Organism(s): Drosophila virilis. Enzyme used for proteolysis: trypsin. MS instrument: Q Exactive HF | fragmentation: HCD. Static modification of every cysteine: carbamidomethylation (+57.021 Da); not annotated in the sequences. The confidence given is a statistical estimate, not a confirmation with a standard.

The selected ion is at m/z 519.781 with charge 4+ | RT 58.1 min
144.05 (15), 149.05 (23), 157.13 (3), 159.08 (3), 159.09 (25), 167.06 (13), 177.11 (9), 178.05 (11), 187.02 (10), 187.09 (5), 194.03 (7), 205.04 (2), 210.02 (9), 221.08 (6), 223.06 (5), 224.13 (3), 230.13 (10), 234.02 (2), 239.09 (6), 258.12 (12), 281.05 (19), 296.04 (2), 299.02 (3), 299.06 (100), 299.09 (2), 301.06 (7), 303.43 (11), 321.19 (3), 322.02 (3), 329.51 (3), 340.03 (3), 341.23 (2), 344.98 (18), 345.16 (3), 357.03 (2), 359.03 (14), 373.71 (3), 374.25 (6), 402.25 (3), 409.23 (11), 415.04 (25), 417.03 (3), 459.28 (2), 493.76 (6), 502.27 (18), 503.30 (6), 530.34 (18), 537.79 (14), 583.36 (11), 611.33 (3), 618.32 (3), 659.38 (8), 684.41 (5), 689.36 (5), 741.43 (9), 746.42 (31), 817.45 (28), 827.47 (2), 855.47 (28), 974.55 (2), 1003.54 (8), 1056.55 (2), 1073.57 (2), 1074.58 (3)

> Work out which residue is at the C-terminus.
K (lysine).

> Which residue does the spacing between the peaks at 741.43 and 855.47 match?
It works out to 114.04, which fits asparagine (N) (residue mass 114.04).

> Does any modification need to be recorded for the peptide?
No reportable modification.

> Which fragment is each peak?
746.42: y7
817.45: y8
855.47: b8
159.09: imm(W)
530.34: y5
502.27: y9^2
537.79: y10^2
409.23: y8^2
583.36: b5
741.43: b7
1003.54: y9
659.38: y6
493.76: y9-NH3^2
374.25: y3
684.41: b6
373.71: y7^2
345.16: internal-WAS
321.19: y6-H2O^2
611.33: y11^2
1074.58: y10
157.13: a2
1073.57: b10
1056.55: b10-NH3
827.47: a8
341.23: b3

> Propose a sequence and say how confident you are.
ALRLETGNFAWASEGVARK
Posterior probability: 99%